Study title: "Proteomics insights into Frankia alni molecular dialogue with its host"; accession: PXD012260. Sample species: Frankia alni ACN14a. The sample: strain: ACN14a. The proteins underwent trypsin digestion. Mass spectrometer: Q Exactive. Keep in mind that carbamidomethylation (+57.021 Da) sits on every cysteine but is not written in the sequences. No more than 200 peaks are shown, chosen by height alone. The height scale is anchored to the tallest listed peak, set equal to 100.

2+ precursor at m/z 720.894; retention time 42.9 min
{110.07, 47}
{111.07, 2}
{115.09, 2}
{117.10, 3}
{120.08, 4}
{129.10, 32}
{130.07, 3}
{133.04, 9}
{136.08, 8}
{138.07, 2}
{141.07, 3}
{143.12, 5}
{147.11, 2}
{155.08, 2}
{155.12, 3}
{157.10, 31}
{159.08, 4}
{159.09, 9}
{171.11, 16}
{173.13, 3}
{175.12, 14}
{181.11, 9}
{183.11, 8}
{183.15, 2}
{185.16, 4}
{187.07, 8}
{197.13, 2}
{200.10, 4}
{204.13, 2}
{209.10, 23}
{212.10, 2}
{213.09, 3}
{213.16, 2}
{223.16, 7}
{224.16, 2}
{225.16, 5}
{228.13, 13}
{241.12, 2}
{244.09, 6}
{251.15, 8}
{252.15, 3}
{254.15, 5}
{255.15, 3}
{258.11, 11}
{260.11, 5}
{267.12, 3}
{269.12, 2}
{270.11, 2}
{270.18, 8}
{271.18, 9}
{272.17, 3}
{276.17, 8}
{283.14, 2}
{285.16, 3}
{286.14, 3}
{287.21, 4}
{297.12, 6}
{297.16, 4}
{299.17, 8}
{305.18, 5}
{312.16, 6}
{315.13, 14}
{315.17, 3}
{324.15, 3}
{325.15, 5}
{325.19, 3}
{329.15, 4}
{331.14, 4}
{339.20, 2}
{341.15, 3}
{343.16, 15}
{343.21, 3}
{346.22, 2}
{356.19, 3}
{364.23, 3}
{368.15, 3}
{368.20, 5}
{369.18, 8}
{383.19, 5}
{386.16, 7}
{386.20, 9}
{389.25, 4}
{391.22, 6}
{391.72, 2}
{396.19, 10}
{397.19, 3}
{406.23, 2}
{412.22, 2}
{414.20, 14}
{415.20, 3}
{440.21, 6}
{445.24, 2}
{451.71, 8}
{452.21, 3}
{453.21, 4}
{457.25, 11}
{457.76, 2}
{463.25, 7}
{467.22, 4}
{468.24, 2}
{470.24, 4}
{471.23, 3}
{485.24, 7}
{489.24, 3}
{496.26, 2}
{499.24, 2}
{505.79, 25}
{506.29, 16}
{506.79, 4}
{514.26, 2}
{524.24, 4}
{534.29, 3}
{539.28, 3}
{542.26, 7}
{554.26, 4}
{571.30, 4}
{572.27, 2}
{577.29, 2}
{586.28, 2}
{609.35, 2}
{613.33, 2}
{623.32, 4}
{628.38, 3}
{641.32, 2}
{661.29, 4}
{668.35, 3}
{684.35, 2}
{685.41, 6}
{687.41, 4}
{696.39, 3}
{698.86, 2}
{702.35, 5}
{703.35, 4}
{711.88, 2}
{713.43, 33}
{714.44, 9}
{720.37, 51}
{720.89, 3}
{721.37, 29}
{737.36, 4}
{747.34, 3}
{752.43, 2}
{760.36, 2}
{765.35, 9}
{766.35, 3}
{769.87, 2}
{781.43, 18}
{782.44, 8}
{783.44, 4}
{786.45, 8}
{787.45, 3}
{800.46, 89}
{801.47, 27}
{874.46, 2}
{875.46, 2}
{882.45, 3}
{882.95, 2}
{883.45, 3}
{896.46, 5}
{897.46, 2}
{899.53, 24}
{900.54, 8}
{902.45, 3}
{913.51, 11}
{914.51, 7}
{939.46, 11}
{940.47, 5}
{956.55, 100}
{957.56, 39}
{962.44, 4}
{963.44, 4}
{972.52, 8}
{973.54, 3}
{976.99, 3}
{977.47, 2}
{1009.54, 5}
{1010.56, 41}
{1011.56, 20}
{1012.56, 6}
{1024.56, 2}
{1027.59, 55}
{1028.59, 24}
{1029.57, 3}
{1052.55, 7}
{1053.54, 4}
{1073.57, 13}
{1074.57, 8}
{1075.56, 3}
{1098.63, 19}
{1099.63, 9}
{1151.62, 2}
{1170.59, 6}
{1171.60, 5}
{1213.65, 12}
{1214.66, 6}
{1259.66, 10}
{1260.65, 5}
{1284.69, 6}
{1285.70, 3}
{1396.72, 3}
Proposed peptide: GVADAAGVSPNLITR
Probability: 99%
Formula: C61H105N19O21
Explained intensity: 53%
Bond coverage: 11 of 14
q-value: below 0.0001
Protein match: TetR-family transcriptional regulator (FRAAL5462, Q0REL3)
Protein positions: 39-53
Taxon: Frankia alni
Assignments:
175.12  y1 +R
276.17  y2 +T
389.25  y3 +I
713.43  y6 +PNL
800.46  y7 +S
899.53  y8 +V
956.55  y9 +G
1027.59  y10 +A
1098.63  y11 +A
1213.65  y12 +D
1284.69  y13 +A
157.10  b2 +GV
228.13  b3 +A
343.16  b4 +D
414.20  b5 +A
485.24  b6 +A
542.26  b7 +G
641.32  b8 +V
1052.55  b12
1010.56  y10-NH3
505.79  y10-NH3++
325.15  b4-H2O
396.19  b5-H2O
467.22  b6-H2O
524.24  b7-H2O
623.32  b8-H2O
129.10  a2
315.17  a4
386.20  a5
514.26  a7
613.33  a8
711.88  precursor-H2O++
143.12  int. VA-CO
159.08  int. AD-CO
171.11  int. VA
187.07  int. AD
200.10  int. AAG
212.10  int. PN
258.11  int. ADA
286.14  int. VAD
299.17  int. AAGV
315.13  int. DAAG
325.19  int. PNL
329.15  int. ADAA
412.22  int. SPNL
397.19  b5-H2O isotope
415.20  b5 isotope
506.29  y10-NH3++ isotope
506.79  y10-NH3++ 2nd isotope
714.44  y6 isotope
801.47  y7 isotope
900.54  y8 isotope
957.56  y9 isotope
1011.56  y10-NH3 isotope
1028.59  y10 isotope
1099.63  y11 isotope
1214.66  y12 isotope
1285.70  y13 isotope